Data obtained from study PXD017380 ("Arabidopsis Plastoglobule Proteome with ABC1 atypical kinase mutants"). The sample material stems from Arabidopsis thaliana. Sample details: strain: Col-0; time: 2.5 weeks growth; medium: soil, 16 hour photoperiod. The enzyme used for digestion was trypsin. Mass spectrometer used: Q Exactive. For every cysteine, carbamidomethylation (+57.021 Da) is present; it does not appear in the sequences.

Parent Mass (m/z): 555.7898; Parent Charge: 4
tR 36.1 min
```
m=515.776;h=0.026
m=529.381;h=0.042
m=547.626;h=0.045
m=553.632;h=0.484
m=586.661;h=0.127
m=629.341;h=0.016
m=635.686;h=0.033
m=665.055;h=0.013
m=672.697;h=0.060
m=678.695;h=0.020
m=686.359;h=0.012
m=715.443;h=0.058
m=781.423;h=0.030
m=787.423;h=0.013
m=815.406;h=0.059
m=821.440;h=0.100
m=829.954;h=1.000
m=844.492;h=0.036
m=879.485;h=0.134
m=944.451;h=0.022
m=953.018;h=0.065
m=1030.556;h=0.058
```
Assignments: 529.381: y4 | 715.443: y6 | 844.492: y7 | 1030.556: y9 | 515.776: y9++ | 781.423: y13++ | 829.954: y14++ | 553.632: y14+++ | 879.485: y15++ | 586.661: y15+++ | 953.018: y16++ | 635.686: y16+++ | 678.695: y17+++ | 944.451: b8 | 821.440: y14-NH3++ | 629.341: int. PERFV
Proposed peptide: ADEFVPERFVGEEGEKLLR
Match confidence: 99%
Elemental formula: C99H154N26O32
Precursor mass error: +3.5 ppm
Matched intensity: 92%
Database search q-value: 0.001
Observed mass: 2219.130 Da